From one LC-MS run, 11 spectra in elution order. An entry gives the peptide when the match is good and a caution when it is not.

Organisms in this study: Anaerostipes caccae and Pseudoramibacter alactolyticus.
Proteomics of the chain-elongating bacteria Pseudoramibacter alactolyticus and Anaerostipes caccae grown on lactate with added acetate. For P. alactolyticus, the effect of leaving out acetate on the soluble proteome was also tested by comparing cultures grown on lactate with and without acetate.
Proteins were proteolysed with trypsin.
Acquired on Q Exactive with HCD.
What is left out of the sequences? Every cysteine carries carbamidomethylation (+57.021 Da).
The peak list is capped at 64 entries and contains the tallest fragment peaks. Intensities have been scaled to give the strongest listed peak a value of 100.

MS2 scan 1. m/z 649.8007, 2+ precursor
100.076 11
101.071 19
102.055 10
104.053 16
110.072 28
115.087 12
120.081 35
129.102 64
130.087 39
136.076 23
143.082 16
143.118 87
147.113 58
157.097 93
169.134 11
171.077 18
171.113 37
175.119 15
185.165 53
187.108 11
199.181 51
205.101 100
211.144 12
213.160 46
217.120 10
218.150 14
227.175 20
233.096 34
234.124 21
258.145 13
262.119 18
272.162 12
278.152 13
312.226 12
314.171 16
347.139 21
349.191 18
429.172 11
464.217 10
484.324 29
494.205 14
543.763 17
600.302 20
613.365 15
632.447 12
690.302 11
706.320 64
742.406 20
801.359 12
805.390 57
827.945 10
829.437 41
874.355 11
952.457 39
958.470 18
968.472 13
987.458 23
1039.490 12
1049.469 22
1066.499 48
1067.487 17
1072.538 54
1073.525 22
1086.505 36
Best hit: TMNFVNQN(deam)AMK
Match confidence: 90%
Not ruled out: TMNFVN(deam)QNAMK [5%]
Fragment matches for the first candidate: a2 = 205.101; y1-H2O = 129.102; y6 = 706.320; y1 = 147.113; y7 = 805.390; y9 = 1066.499; y1-NH3 = 130.087; y8 = 952.457; imm(F) = 120.081; b2 = 233.096; y9-NH3 = 1049.469; b3 = 347.139; imm(Q) = 101.071; y3 = 349.191; imm(M) = 104.053; b4 = 494.205; y2 = 278.152; internal-NQN(deam)A = 429.172; y4 = 464.217

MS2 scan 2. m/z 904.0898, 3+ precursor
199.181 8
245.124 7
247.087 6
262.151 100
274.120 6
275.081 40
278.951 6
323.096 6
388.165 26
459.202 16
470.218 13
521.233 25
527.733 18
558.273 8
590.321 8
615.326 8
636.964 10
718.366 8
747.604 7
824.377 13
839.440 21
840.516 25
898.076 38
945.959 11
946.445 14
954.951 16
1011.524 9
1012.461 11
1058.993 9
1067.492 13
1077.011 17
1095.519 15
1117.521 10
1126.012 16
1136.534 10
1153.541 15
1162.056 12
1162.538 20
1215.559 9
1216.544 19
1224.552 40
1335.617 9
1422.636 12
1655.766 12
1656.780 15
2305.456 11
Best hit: NCLAVGADHAYLVRDDRFDGSDSR as its M+1 isotope
Match confidence: 90%
Fragment matches: y2 = 262.151; b22 2+ = 1224.552; b2 = 275.081; p-NH3 3+ = 898.076; b3 = 388.165; y5 = 521.233; y9 2+ = 527.733; y16 2+ = 954.951; b4 = 459.202; y16-NH3 2+ = 946.445; y19-H2O 2+ = 1067.492; y8 2+ = 470.218; y17 2+ = 1012.461; y20-NH3 2+ = 1117.521; b22-H2O 2+ = 1215.559; b5 = 558.273; y2-NH3 = 245.124; a2 = 247.087; internal-CL = 274.120

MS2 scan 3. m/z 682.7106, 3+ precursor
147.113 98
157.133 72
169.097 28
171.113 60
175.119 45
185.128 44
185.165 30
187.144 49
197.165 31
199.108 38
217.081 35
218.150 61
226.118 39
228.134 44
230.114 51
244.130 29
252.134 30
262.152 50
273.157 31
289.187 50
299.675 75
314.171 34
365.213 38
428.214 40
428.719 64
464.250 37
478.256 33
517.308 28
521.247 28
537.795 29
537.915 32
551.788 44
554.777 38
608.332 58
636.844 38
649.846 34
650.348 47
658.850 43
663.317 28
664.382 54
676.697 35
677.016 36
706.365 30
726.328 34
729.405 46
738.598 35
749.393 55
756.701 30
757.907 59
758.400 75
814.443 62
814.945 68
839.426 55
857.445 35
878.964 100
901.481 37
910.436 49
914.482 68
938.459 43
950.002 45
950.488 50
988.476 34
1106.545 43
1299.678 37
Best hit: IRRGDEEVFITPTLEAAK as its M+1 isotope
Match confidence: 99%
Fragment matches: b15 2+ = 878.964; y1 = 147.113; b5 2+ = 299.675; b16 2+ = 914.482; b14 2+ isotope = 814.945; b7 2+ = 428.719; b14 2+ = 814.443; y2 = 218.150; internal-TP-CO = 171.113; b13 2+ = 757.907; b10 2+ = 608.332; b13-NH3 2+ = 749.393; y3 = 289.187; b11-H2O 2+ isotope = 650.348; y7 = 729.405; b17 2+ = 950.002; b9 2+ = 551.788; b11 2+ = 658.850; b8-NH3 = 938.459; internal-TP = 199.108; y7 2+ = 365.213; b11-NH3 = 1299.678; p-NH3 3+ = 676.697; internal-LEA = 314.171; b11-H2O 2+ = 649.846; b8 2+ = 478.256

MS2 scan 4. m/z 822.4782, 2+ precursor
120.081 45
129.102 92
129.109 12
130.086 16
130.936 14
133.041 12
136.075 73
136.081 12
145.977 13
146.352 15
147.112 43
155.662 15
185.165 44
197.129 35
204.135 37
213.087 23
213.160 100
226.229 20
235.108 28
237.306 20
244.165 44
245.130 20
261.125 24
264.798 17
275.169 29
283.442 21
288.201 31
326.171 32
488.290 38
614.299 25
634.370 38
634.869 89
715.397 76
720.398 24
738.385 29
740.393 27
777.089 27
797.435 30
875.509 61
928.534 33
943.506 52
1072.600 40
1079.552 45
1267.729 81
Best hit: VLYPVKEVPTELAGK as its M+1 isotope
Match confidence: 99%
Fragment matches: b2 = 213.160; y1-H2O = 129.102; y12 2+ isotope = 634.869; y12 = 1267.729; y7 = 715.397; imm(Y) = 136.075; y9 = 943.506; a2 = 185.165; y1 = 147.112; y12 2+ = 634.370; y2 = 204.135; internal-PV = 197.129; b8 = 928.534; internal-EVP = 326.171; y8-NH3 = 797.435; y3 = 275.169; b13 2+ = 720.398; internal-YP = 261.125; y1-NH3 = 130.086

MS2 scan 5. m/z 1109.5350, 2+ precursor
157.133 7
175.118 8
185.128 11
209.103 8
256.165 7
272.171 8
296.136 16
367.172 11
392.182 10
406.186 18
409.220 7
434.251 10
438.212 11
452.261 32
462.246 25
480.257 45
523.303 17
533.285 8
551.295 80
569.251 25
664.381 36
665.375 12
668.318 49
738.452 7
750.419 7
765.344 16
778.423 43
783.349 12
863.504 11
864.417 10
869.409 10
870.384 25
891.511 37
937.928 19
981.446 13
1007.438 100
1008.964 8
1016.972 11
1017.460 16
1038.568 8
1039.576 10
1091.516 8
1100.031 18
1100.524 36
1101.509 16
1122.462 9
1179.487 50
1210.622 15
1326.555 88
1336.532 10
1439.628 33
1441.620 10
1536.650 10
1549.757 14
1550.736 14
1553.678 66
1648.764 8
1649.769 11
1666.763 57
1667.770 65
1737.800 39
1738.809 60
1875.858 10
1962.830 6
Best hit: AIASHALNIFGDHSDVYACR as its M+1 isotope
Match confidence: 99%
Fragment matches: y8 = 1007.438; y11 = 1326.555; b6 = 551.295; y13 = 1553.678; y14 isotope = 1667.770; y15 isotope = 1738.809; y14 = 1666.763; y10 = 1179.487; y5 = 668.318; b5 = 480.257; b8 = 778.423; y15 = 1737.800; b9 = 891.511; b7 = 664.381; p-NH3 2+ = 1100.524; y12 = 1439.628; a5 = 452.261; y4 = 569.251; y7 = 870.384; b5-H2O = 462.246; y16 2+ = 937.928; p-H2O 2+ = 1100.031; y3 = 406.186; a6 = 523.303; y6-H2O = 765.344; internal-ASH = 296.136; b12 = 1210.622; b15 = 1549.757; y17 2+ = 981.446; y6 = 783.349; internal-ASHA = 367.172; y18 2+ = 1016.972; a9 = 863.504; y14-H2O isotope = 1649.769; b2 = 185.128; y13-NH3 = 1536.650; y15 2+ = 869.409; b10 isotope = 1039.576; y9 = 1122.462; b10 = 1038.568; y1 = 175.118; y14-H2O = 1648.764; b6-H2O = 533.285; internal-HA = 209.103; internal-IASH = 409.220; a2 = 157.133; b3 = 256.165

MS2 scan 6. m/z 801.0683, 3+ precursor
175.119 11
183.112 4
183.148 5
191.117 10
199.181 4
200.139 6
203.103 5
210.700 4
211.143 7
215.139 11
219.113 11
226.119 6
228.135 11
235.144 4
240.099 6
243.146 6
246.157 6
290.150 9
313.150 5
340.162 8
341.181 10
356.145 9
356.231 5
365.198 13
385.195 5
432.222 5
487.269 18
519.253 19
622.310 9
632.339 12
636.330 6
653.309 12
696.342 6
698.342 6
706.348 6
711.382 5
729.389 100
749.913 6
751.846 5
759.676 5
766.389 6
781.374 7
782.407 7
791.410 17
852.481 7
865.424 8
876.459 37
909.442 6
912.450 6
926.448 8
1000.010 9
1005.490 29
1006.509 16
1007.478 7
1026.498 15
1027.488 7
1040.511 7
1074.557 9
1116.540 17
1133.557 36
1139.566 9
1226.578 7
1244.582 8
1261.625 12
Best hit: INKMPSPEELQQEFPLSGEAR as its M+1 isotope
Match confidence: 99%
Fragment matches: y7 = 729.389; y8 = 876.459; y10 = 1133.557; y9 = 1005.490; y5 = 519.253; b4 = 487.269; y10-NH3 = 1116.540; b9 = 1026.498; y7 2+ = 365.198; y11 = 1261.625; y6 = 632.339; y1 = 175.119; b2 = 228.135; y11-H2O 2+ = 622.310; b10 = 1139.566; internal-PEE = 356.145; y15 2+ = 865.424; y11-NH3 = 1244.582; internal-PL = 211.143; internal-NK = 243.146; b12 2+ = 698.342; a2 = 200.139; y2 = 246.157; y7-H2O = 711.382; b3 = 356.231; internal-PL-CO = 183.148; y4 = 432.222

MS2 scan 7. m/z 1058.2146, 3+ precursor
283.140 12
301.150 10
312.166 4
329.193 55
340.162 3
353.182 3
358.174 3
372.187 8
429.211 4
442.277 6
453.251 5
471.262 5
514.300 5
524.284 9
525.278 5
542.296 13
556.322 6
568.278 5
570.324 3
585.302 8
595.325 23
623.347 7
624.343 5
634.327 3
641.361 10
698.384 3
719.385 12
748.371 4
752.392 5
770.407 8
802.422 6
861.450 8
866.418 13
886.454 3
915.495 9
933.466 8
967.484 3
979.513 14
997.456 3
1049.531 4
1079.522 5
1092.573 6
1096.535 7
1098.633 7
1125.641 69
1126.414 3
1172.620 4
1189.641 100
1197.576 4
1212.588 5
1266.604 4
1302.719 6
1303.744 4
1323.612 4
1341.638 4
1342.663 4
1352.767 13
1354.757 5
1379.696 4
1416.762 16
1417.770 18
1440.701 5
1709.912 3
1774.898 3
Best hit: ATQAGLVEYYTSIGNSVNIPIIM(ox)YNIPGR as its M+2 isotope
Match confidence: 75%
Not ruled out: ATQAGLVEYYTSIGN(deam)SVNIPIIM(ox)YNIPGR as its M+1 isotope [15%]; ATQAGLVEYYTSIGNSVN(deam)IPIIM(ox)YNIPGR as its M+1 isotope [5%]
Fragment matches for the first candidate: y10 = 1189.641; y10-CH4SO = 1125.641; y3 = 329.193; y10 2+ = 595.325; y12 isotope = 1417.770; y12 = 1416.762; y8 = 979.513; y12-CH4SO = 1352.767; b6 = 542.296; y7 = 866.418; b3-H2O = 283.140; y6 = 719.385; b3 = 301.150; b7 = 641.361; b6-H2O = 524.284; b8 = 770.407; b4 = 372.187; b9 = 933.466; b10 = 1096.535; b7-H2O = 623.347; y7-CH4SO = 802.422; y11 = 1302.719; y5 = 556.322; y4 = 442.277; y9 = 1092.573; b7-NH3 = 624.343; a6 = 514.300; b10-NH3 = 1079.522; internal-PIIM(ox) = 471.262; b8-H2O = 752.392; b12-H2O = 1266.604; b11 = 1197.576; b5 = 429.211; y3-NH3 = 312.166; b13-H2O = 1379.696; y10-NH3 = 1172.620; internal-PIIM(ox)YN = 748.371; internal-TQAG = 358.174; internal-PIIM(ox)Y = 634.327

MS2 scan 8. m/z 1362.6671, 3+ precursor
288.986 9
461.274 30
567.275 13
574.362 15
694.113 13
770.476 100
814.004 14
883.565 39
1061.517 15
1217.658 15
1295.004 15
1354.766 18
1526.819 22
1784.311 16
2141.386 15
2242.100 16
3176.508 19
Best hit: EASGNLSQVADALYLTDGELDM(ox)YSGNDDQILPVLSLGGK as its M+1 isotope
Match confidence: 35%
Not ruled out: EASGNLSQVADALYLTDGELDM(ox)YSGN(deam)DDQILPVLSLGGK [25%]
Fragment matches for the first candidate: y8 = 770.476; y9 = 883.565; y5 = 461.274; y13 = 1354.766; y6 = 574.362

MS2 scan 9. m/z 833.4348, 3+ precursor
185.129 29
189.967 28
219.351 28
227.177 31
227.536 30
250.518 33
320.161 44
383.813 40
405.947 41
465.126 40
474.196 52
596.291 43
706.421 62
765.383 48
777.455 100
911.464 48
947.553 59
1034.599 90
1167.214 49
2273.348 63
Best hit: GVYVFAQQVDN(deam)ELSGIAFELLGK
Match confidence: 65%
Not ruled out: GVYVFAQQ(deam)VDNELSGIAFELLGK [10%]; GVYVFAQQVDNELSGIAFELLGK as its M+1 isotope [5%]; GVYVFAQ(deam)QVDNELSGIAFELLGK [5%]
Fragment matches for the first candidate: y7 = 777.455; y10 = 1034.599; y6 = 706.421; y9 = 947.553; b7 = 765.383; b3 = 320.161; internal-LL = 227.177; internal-IA = 185.129

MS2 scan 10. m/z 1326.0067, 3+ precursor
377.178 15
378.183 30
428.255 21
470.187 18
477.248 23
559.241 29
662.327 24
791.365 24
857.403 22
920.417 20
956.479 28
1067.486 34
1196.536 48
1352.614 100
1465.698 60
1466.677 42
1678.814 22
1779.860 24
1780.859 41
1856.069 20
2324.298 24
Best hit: EATDAALGQVGAELSELLGTGVITNVIGVEFEEGQVCAK as its M+1 isotope
Match confidence: 90%
Fragment matches: y12 = 1352.614; y13 = 1465.698; y10 = 1196.536; y16 isotope = 1780.859; y9 = 1067.486; y3 = 378.183; b6 = 559.241; b10 = 956.479; y6 = 662.327; y16 = 1779.860; y7 = 791.365; y4 = 477.248; b9 = 857.403; y15 = 1678.814; y8 = 920.417; b5-H2O = 470.187

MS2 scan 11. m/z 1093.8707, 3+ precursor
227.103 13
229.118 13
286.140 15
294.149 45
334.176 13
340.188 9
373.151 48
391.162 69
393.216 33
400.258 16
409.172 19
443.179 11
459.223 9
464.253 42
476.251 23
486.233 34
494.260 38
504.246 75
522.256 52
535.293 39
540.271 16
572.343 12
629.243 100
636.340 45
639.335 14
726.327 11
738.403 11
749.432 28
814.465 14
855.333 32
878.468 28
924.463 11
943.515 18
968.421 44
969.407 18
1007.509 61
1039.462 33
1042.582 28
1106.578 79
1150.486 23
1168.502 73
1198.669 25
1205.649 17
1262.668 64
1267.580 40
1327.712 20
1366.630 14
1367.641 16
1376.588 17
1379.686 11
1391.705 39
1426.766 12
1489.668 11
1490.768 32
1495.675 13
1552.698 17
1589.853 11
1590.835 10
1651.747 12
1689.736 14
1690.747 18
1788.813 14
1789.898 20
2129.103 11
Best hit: GYSTIPESEADPEIAEVVEGVVEEITAAVM(ox)K as its M+1 isotope
Match confidence: 99%
Fragment matches: internal-PESEAD = 629.243; y10 = 1106.578; b5-H2O = 504.246; b4-H2O = 391.162; y12 = 1262.668; y9 = 1007.509; b5 = 522.256; y6 = 636.340; y2 = 294.149; y4 = 464.253; y13 = 1391.705; y5 = 535.293; a5 = 494.260; y3 = 393.216; y14 = 1490.768; y7 = 749.432; y10-CH4SO = 1042.582; y8 = 878.468; y12-CH4SO = 1198.669; b11 = 1150.486; y13-CH4SO = 1327.712; b4 = 409.172; b16 isotope = 1690.747; y9-CH4SO = 943.515; b13 = 1376.588; y11 = 1205.649; internal-PEIAE = 540.271; y4-CH4SO = 400.258; internal-VEG = 286.140; b16 = 1689.736; y8-CH4SO = 814.465; internal-PEIAEV = 639.335; b17 = 1788.813; internal-PE = 227.103; internal-EV = 229.118; y6-CH4SO = 572.343; y15 = 1589.853; internal-PESE = 443.179; b14 = 1489.668; y20 = 2129.103; internal-IPE = 340.188